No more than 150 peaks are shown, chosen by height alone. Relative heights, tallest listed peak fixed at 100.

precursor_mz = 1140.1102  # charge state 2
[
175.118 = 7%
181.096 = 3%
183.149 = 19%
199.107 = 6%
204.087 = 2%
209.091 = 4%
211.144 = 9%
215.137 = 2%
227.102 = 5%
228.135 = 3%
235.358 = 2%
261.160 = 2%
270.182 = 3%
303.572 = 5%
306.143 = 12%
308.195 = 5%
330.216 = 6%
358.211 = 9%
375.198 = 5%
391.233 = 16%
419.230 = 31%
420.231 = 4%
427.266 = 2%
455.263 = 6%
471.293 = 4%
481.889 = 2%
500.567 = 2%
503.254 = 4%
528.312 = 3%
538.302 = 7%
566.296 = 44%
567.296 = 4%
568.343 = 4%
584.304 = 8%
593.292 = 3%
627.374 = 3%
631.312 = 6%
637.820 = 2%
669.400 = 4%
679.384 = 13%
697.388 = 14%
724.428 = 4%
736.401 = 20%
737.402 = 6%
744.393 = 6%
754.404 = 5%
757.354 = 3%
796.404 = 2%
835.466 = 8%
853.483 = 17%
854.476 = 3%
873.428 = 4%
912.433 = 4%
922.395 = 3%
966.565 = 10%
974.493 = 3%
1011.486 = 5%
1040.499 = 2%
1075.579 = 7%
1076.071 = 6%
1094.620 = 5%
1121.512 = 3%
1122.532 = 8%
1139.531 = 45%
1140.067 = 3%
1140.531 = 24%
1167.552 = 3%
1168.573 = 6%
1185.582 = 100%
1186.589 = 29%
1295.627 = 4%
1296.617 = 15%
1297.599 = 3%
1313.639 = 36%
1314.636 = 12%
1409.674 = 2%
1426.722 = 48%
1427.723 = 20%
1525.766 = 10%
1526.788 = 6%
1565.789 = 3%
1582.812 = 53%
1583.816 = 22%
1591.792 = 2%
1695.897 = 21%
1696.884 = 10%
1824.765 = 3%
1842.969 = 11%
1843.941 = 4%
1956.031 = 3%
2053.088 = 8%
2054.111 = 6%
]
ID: EPPLFLGVLQPNTELQQAER
Probability: 0.99
Modified residues: none | Molecular formula: C102H163N27O32 | Bonds covered: 17 of 19 | Protein match: Adipocyte plasma membrane-associated protein (APMAP, A0AAA9SP03) | Protein's organism: Bos taurus
Annotated peaks: 175.118 y1, 375.198 y3, 503.254 y4, 631.312 y5, 744.393 y6, 873.428 y7, 974.493 y8, 1185.582 y10, 593.292 y10^2+, 1313.639 y11, 1426.722 y12, 1582.812 y14, 1695.897 y15, 1842.969 y16, 1956.031 y17, 2053.088 y18, 1075.579 y19^2+, 227.102 b2, 584.304 b5, 697.388 b6, 754.404 b7, 853.483 b8, 966.565 b9, 1094.620 b10, 1295.627 y11-H2O, 1296.617 y11-NH3, 1565.789 y14-NH3, 209.091 b2-H2O, 306.143 b3-H2O, 419.230 b4-H2O, 566.296 b5-H2O, 679.384 b6-H2O, 736.401 b7-H2O, 835.466 b8-H2O, 199.107 a2, 183.149 int PL-CO, 211.144 int PL, 261.160 int LF, 270.182 int LGV, 308.195 int PPL, 358.211 int PLF, 455.263 int PPLF, 471.293 int PLFL, 528.312 int PLFLG, 568.343 int PPLFL, 420.231 b4-H2O isotope, 567.296 b5-H2O isotope, 737.402 b7-H2O isotope, 1186.589 y10 isotope, 1314.636 y11 isotope, 1427.723 y12 isotope, 1583.816 y14 isotope

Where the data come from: Organism: Bos taurus. Sample details: strain: German Holstein; material: kidney cortex and medulla; medium: total mixed ration, 15% crude protein. The digest was prepared with trypsin. The instrument was Q Exactive HF.